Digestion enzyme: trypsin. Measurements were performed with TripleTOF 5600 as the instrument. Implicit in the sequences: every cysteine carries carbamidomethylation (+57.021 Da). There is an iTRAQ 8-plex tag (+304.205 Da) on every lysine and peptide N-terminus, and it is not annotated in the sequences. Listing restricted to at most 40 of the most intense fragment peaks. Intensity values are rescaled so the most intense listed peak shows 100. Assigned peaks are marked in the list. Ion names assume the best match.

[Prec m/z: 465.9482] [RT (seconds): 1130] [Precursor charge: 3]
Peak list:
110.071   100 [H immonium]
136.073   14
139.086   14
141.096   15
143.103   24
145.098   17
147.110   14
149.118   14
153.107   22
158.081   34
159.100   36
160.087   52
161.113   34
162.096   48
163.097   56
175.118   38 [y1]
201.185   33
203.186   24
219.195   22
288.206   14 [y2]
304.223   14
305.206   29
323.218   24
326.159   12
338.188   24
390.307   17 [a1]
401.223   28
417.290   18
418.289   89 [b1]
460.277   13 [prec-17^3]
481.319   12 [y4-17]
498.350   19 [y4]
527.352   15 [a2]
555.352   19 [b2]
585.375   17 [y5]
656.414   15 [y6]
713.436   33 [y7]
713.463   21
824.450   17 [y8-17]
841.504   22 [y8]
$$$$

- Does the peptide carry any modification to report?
  The answer is no.

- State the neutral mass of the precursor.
  Evaluating 3 × (m/z − 1.00728) gives 1394.823 Da.

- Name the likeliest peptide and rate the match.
  IHQGASPILR - almost certain

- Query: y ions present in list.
  y1, y2, y4, y5, y6, y7 and y8.

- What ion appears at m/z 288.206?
  m/z 288.206 corresponds to y2, i.e. the last 2 residues (LR), charge 1+.

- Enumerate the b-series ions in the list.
  b1 and b2.